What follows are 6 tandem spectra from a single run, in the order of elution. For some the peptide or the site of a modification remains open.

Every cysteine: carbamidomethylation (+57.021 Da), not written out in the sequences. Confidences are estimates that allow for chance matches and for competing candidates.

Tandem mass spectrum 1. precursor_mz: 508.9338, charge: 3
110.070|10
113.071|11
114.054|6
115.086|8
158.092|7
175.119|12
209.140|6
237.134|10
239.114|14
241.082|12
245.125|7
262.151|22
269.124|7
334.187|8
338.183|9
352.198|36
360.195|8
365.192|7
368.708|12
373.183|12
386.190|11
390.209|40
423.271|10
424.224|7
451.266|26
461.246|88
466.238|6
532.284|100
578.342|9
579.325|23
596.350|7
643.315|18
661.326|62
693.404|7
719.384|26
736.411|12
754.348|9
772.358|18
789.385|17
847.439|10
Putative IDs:
#1 LTHVQR[Deamidated]QEAAQSR (99%)
Elemental formula: C62H105N23O22 | Calculated monoisotopic mass: 1523.7805 Da | Precursor error: -0.6 ppm | Species: Homo sapiens | Neutral mass: 1523.780 Da
Annotated peaks:
* 175.119 = y_1
* 262.151 = y_2
* 390.209 = y_3
* 461.246 = y_4
* 532.284 = y_5
* 661.326 = y_6
* 789.385 = y_7
* 352.198 = b_3
* 451.266 = b_4
* 579.325 = b_5
* 736.411 = b_6
* 368.708 = b_6++
* 158.092 = y_1-NH3
* 245.125 = y_2-NH3
* 373.183 = y_3-NH3
* 643.315 = y_6-H2O
* 772.358 = y_7-NH3
* 386.190 = y_7-H2O++
* 334.187 = b_3-H2O
* 719.384 = b_6-NH3
* 360.195 = b_6-NH3++
* 847.439 = b_7-NH3
* 424.224 = b_7-NH3++
* 423.271 = a_4
* 209.140 = internal HV-CO
* 237.134 = internal HV
* 239.114 = internal TH
* 338.183 = internal THV
* 365.192 = internal HVQ
* 466.238 = internal THVQ
* 110.070 = immonium H

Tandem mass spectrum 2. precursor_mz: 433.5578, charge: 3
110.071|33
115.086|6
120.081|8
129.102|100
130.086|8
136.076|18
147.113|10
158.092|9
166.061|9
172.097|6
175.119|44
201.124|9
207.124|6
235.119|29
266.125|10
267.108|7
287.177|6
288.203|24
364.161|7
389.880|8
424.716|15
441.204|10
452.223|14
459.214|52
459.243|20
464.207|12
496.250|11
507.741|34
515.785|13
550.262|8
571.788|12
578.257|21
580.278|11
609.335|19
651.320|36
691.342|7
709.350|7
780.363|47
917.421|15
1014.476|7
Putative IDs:
#1 [Carbamyl]-LKPHEAQNYR (99%)
Elemental formula: C56H87N19O17 | Calculated monoisotopic mass: 1297.6527 Da | Precursor error: -0.9 ppm | Species: Homo sapiens | Neutral mass: 1297.652 Da
Annotated peaks:
* 175.119 = y_1
* 452.223 = y_3
* 580.278 = y_4
* 651.320 = y_5
* 780.363 = y_6
* 917.421 = y_7
* 459.214 = y_7++
* 1014.476 = y_8
* 507.741 = y_8++
* 571.788 = y_9++
* 158.092 = y_1-NH3
* 129.102 = a_1
* 207.124 = internal PH-CO
* 235.119 = internal PH
* 267.108 = internal HE
* 364.161 = internal PHE
* 110.071 = immonium H
* 136.076 = immonium Y

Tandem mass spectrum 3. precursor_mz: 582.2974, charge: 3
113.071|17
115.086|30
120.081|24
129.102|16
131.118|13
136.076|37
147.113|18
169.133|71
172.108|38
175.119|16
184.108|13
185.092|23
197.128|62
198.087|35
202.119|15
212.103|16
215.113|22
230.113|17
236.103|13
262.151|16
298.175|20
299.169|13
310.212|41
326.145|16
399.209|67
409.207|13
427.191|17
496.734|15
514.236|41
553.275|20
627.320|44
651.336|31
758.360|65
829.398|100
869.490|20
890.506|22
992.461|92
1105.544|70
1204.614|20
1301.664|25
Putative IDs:
#1 GR[Deamidated]QTPVLYAMLDHSR (98%)
Elemental formula: C75H121N23O23S | Calculated monoisotopic mass: 1743.8726 Da | Precursor error: -1.3 ppm | Species: Homo sapiens | Neutral mass: 1743.870 Da
Annotated peaks:
* 175.119 = y_1
* 262.151 = y_2
* 399.209 = y_3
* 514.236 = y_4
* 627.320 = y_5
* 758.360 = y_6
* 829.398 = y_7
* 992.461 = y_8
* 496.734 = y_8++
* 1105.544 = y_9
* 553.275 = y_9++
* 1204.614 = y_10
* 1301.664 = y_11
* 651.336 = y_11++
* 215.113 = b_2
* 198.087 = b_2-NH3
* 326.145 = b_3-NH3
* 427.191 = b_4-NH3
* 169.133 = internal PV-CO
* 197.128 = internal PV
* 202.119 = internal QT-CO
* 212.103 = internal QT-H2O
* 230.113 = internal QT
* 298.175 = internal TPV
* 310.212 = internal PVL
* 136.076 = immonium Y

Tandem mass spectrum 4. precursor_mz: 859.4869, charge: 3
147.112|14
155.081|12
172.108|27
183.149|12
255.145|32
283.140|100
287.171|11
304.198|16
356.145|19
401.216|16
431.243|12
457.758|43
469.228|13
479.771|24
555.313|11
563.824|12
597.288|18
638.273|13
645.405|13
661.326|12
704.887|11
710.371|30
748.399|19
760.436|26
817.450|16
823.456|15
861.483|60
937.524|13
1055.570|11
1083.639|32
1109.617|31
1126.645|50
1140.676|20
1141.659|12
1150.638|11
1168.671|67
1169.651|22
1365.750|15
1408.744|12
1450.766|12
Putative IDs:
#1 LPLALHDTPPIPGQPEEIQLLR[Deamidated]K (60%)
#2 LPLALHDTPPIPGQPEEIQ[Deamidated]LLRK (30%)
Too few site-determining ions to place the modification firmly.
Species: Homo sapiens | Neutral mass: 2575.439 Da
Annotated peaks for the first candidate:
* 147.112 = y_1
* 304.198 = y_2
* 1126.645 = y_9
* 563.824 = y_9++
* 704.887 = y_12++
* 645.405 = b_6
* 760.436 = b_7
* 861.483 = b_8
* 431.243 = b_8++
* 479.771 = b_9++
* 1168.671 = b_11
* 287.171 = y_2-NH3
* 1109.617 = y_9-NH3
* 555.313 = y_9-NH3++
* 183.149 = a_2
* 1140.676 = a_11
* 155.081 = internal PG
* 283.140 = internal PGQ
* 356.145 = internal PEE
* 469.228 = internal PEEI
* 597.288 = internal PEEIQ
* 638.273 = internal PGQPEE
* 710.371 = internal PEEIQL

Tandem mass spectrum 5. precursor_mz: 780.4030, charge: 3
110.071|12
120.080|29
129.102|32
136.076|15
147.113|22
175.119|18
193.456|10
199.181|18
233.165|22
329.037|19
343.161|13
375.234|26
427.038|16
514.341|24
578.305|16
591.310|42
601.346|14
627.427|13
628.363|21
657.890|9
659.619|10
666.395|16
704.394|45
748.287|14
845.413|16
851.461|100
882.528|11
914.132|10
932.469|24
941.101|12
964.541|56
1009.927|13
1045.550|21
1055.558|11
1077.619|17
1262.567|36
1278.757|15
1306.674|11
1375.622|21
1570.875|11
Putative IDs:
#1 KIADSIGCSTNN[Deamidated]ILFLTDVTR (65%)
#2 KIADSIGCSTN[Deamidated]NILFLTDVTR (35%)
Too few site-determining ions to place the modification firmly.
Species: Homo sapiens | Neutral mass: 2338.187 Da
Annotated peaks for the first candidate:
* 175.119 = y_1
* 375.234 = y_3
* 591.310 = y_5
* 704.394 = y_6
* 851.461 = y_7
* 964.541 = y_8
* 1077.619 = y_9
* 628.363 = b_6
* 845.413 = b_8
* 1262.567 = b_12
* 343.161 = internal NN[Deamidated]I
* 120.080 = immonium F

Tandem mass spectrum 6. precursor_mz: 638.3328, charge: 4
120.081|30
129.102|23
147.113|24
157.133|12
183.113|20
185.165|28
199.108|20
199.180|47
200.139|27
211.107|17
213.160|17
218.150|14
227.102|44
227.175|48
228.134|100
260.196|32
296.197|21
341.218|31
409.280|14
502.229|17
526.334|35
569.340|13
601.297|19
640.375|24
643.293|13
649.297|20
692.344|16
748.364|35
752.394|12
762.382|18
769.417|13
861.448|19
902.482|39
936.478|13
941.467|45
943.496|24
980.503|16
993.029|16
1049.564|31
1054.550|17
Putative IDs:
#1 [Acetyl]-SPPELVAEIVLVDDFSDREHLK (90%)
Elemental formula: C114H180N28O38 | Calculated monoisotopic mass: 2549.3013 Da | Precursor error: +0.3 ppm | Species: Homo sapiens | Neutral mass: 2549.302 Da
Annotated peaks:
* 147.113 = y_1
* 260.196 = y_2
* 228.134 = y_5+++
* 943.496 = y_16++
* 993.029 = y_17++
* 1049.564 = y_18++
* 227.102 = b_2
* 129.102 = y_1-H2O
* 199.108 = a_2
* 120.081 = immonium F

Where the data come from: Sample from Homo sapiens. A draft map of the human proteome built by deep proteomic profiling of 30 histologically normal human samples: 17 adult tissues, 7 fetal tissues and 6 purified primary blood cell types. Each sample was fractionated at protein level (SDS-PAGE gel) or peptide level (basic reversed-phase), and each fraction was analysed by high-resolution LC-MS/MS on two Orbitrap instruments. The sample: clinical group: histologically normal; time: adult; material: spinal cord; extract: basic reversed-phase peptide fractionation; method: basic reversed-phase fractionation, LTQ Orbitrap Elite; fraction: 20. For digestion, trypsin was used. The method of fragmentation was HCD.